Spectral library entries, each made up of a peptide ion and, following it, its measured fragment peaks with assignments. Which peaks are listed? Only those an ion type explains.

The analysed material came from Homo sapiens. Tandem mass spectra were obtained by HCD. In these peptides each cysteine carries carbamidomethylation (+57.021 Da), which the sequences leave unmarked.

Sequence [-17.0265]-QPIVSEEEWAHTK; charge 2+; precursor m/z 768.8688
110.072 13 imm. H
129.103 18 y1-H2O
130.087 11 y1-NH3
147.113 16 y1
159.091 11 imm. W
181.097 13 a2
187.108 14 int VS
209.092 21 b2
217.082 10 int SE
248.160 18 y2
294.181 55 a3
322.176 18 b3
367.208 6 y3-H2O
385.218 30 y3
393.250 52 a4
421.243 31 b4
456.256 24 y4
490.265 6 b5-H2O
508.276 14 b5
558.750 13 y9^2+
608.280 12 y10^2+
642.338 24 y5
771.384 18 y6
900.422 31 y7
1011.454 11 y8-H2O
1029.466 34 y8
1081.476 5 b9
1098.474 18 y9-H2O
1116.497 100 y9
1215.574 15 y10
Match confidence: 99%

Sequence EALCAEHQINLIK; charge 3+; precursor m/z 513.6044
110.072 24 imm. H
129.102 57 y1-H2O
130.086 42 y1-NH3
133.043 65 imm. C(cam)
147.113 83 y1
173.092 44 a2
183.076 29 b2-H2O
201.087 25 b2
260.197 25 y2
433.266 34 y7^2+
533.306 55 y9^2+
600.410 16 y5
604.808 25 y10-NH3^2+
613.321 100 y10^2+
669.862 26 y11^2+
865.529 18 y7
Match confidence: 99%

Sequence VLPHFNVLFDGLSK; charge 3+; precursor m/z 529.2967
110.072 17 imm. H
120.081 26 imm. F
129.103 14 y1-H2O
147.113 13 y1
185.165 100 a2
207.124 11 int PH-CO
213.160 34 b2
216.134 11 y2-H2O
234.145 35 y2
235.119 69 int PH
285.134 6 int HF
320.124 14 int FDG
382.187 5 int PHF
404.250 43 y4
496.229 21 int PHFN
519.278 31 y5
595.297 32 int PHFNV
638.836 33 y11^2+
666.345 83 y6
680.389 6 a6
687.363 37 y12^2+
708.382 43 b6
779.435 35 y7
807.450 35 b7
878.496 10 y8
992.536 22 y9
1139.612 41 y10
Match confidence: 99%